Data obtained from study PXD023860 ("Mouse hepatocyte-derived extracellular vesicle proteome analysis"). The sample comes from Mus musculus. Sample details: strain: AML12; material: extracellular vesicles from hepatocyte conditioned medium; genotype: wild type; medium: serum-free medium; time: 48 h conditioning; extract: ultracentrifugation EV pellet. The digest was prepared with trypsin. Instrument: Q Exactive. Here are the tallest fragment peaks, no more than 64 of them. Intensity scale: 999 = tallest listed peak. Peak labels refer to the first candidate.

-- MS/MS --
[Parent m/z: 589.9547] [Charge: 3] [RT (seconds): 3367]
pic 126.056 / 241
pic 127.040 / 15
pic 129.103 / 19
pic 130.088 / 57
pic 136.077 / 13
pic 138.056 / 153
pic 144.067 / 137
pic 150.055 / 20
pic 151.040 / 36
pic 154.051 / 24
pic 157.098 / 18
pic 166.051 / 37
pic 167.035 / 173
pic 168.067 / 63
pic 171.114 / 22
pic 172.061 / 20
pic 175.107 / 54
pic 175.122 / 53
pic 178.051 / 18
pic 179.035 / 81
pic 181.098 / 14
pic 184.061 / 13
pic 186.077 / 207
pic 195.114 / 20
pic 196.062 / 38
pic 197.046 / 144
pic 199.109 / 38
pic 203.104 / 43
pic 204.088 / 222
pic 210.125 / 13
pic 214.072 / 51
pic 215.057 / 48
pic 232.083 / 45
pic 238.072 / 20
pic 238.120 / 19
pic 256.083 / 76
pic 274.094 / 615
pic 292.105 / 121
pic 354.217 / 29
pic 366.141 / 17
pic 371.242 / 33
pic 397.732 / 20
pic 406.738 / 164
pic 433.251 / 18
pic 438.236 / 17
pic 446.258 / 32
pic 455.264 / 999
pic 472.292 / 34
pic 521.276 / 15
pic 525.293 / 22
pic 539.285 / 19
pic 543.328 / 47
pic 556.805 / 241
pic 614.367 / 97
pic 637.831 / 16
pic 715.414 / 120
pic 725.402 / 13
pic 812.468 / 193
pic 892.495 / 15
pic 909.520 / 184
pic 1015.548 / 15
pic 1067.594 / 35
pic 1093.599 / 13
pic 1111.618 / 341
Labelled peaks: y1 = 175.122, y3 = 371.242, y4 = 472.292, y5 = 543.328, y6 = 614.367, y7 = 715.414, y8 = 812.468, y8^2 = 406.738, y9 = 909.520, y9^2 = 455.264, b2 = 203.104, y3-NH3 = 354.217, y8-H2O^2 = 397.732, y9-NH3 = 892.495, y9-H2O^2 = 446.258, a2 = 175.107, HexNAc fragment oxonium = 138.056, HexNAc fragment oxonium = 144.067, HexNAc-2H2O oxonium = 168.067, HexNAc-H2O oxonium = 186.077, HexNAc oxonium = 204.088, NeuAc-H2O oxonium = 274.094, NeuAc oxonium = 292.105, HexHexNAc oxonium = 366.141, Y0 = 1111.618, internal TP-CO = 171.114, internal TP-H2O = 181.098, internal PP = 195.114, internal TP = 199.109, internal PPTAA = 438.236, internal PPTAAT = 539.285
Peptide: TTPPTAATPVR and O-linked sugar of composition HexNAc1Hex1NeuAc1 (+656.228 Da), position not fixed by the fragments
Probability: 90%
Precursor neutral mass: 1766.842 Da